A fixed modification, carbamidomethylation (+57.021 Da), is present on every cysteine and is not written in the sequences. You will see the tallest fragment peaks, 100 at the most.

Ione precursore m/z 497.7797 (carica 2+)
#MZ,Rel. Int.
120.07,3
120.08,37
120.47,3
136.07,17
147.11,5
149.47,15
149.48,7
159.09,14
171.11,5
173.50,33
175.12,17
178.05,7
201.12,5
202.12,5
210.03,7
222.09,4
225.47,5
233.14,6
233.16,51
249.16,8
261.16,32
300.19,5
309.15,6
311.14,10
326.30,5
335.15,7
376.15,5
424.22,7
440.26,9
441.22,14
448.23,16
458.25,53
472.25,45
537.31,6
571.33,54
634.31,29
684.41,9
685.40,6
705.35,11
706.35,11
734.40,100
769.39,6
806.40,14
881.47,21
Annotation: 175.12 = y1 +R; 458.25 = y3 +PW; 571.33 = y4 +I; 734.40 = y5 +Y; 881.47 = y6 +F; 261.16 = b2 +LF; 424.22 = b3 +Y; 537.31 = b4 +I; 441.22 = y3-NH3; 233.16 = a2; 120.08 = immonium F; 136.07 = immonium Y; 159.09 = immonium W
Peptide: LFYIPWR [0.99]
Theoretical neutral mass: 993.5436 Da | Mass error: +1.2 ppm | Explained intensity: 58% | Bond coverage: 5 of 6 | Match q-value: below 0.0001 | Protein match: Interferon regulatory factor 5 (Irf5, P56477) | Location: 42-48 | Species: Mus musculus | Stretches of unproven order: P5-W6

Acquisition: Sample source (organism): Mus musculus. Proteins were digested with trypsin. How were the spectra acquired? On Orbitrap Fusion Lumos, using HCD.